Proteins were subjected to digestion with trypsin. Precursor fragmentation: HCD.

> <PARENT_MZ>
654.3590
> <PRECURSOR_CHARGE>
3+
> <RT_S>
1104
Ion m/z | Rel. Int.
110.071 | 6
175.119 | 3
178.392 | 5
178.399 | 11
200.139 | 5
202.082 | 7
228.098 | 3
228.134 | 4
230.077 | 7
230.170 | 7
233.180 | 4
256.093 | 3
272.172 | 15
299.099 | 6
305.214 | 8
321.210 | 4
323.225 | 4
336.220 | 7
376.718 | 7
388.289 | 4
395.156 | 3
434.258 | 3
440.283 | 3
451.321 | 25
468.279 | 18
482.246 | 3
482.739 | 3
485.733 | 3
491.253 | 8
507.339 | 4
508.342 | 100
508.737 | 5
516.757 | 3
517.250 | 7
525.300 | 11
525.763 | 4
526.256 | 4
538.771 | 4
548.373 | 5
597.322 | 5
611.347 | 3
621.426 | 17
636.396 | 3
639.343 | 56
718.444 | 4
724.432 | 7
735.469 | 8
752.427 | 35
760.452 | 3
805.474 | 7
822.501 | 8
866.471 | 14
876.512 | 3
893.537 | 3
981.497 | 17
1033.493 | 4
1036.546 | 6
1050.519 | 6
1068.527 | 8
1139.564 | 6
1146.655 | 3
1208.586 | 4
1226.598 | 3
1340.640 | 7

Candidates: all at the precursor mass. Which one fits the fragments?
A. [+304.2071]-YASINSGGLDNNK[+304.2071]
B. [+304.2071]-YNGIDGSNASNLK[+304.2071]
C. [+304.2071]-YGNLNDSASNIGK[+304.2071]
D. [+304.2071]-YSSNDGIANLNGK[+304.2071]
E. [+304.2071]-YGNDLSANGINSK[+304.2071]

The peptide is [+304.2071]-YGNLNDSASNIGK[+304.2071] (C).

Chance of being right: 0.99
Fragment annotation: 508.342 (y2) | 639.343 (b3) | 752.427 (b4) | 451.321 (y1) | 468.279 (b1) | 981.497 (b6) | 621.426 (y3) | 866.471 (b5) | 525.300 (b2) | 735.469 (y4) | 305.214 (tag ion) | 1068.527 (b7) | 822.501 (y5) | 202.082 (SN internal) | 724.432 (a4) | 230.077 (ND internal) | 805.474 (y5-17) | 1340.640 (b10) | 1050.519 (b7-18) | 1139.564 (b8) | 200.139 (NL-28 internal) | 1208.586 (b9-18) | 718.444 (y4-17) | 228.134 (NL internal) | 440.283 (a1) | 893.537 (y6) | 1226.598 (b9) | 876.512 (y6-17) | 611.347 (a3)